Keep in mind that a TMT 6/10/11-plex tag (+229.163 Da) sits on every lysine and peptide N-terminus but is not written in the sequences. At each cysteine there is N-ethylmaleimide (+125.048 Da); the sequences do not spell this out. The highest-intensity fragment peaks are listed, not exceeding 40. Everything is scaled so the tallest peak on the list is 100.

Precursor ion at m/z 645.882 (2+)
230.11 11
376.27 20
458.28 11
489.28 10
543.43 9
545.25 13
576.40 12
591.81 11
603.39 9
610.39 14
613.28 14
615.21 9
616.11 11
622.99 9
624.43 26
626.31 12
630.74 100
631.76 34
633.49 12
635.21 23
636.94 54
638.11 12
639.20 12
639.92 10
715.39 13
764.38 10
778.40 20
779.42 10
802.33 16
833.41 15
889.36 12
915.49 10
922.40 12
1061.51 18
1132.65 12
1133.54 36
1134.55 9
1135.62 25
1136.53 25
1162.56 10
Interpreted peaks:
376.27 → y1
458.28 → b1
489.28 → y2
545.25 → b2
576.40 → y3
626.31 → b3-H2O
636.94 → parent-H2O++
715.39 → b4
802.33 → b5
833.41 → y6
915.49 → b6
Interpretation: CSVASIK
Confidence: strong, 95%
Monoisotopic mass: 1289.7419 Da | Explained intensity: 26% | Bonds covered: 5 of 6 | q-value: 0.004 | Stretches of unproven order: V3-A4

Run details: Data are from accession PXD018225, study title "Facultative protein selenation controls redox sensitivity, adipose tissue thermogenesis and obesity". Sample species: Mus musculus. Protease used: trypsin. Instrument: LTQ Orbitrap Velos, CID. Fragment m/z values are accurate only to about 0.5.